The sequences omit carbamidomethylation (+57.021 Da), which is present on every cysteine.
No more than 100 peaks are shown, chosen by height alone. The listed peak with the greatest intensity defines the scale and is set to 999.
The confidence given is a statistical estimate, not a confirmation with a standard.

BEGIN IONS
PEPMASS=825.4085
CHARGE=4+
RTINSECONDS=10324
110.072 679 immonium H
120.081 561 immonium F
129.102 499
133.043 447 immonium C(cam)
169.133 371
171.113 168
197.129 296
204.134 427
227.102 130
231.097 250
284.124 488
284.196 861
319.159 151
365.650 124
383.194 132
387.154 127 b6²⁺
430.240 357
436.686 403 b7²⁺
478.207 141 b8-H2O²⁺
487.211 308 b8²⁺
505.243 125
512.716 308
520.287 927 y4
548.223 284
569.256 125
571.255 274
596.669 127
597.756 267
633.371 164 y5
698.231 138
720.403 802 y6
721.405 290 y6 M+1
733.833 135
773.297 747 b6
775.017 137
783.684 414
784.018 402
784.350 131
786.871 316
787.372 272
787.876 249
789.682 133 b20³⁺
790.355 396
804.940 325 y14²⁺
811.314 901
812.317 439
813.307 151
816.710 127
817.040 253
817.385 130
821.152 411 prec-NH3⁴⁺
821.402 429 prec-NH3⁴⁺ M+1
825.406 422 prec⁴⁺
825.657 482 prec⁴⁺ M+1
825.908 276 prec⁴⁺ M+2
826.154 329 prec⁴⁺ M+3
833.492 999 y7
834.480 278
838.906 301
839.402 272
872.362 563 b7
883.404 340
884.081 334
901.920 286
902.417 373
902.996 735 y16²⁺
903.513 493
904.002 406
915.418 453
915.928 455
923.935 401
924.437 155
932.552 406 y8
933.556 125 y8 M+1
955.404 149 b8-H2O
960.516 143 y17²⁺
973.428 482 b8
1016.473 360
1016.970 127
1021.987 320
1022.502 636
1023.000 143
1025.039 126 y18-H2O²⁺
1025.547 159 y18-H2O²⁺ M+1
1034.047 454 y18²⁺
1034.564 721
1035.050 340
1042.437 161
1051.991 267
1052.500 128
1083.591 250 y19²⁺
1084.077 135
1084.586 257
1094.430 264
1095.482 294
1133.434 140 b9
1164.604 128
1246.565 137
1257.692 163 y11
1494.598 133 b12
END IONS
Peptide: [Carbamyl]-SCRPNDVTCVFDPVHTISHTVISLPTFR (confidence 0.50) / other (confidence 0.50)

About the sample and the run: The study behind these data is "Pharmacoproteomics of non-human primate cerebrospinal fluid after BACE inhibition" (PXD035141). The sample comes from Macaca mulatta. Sample conditions: material: cerebrospinal fluid. The enzyme used for digestion was trypsin. Setup: Q Exactive, HCD.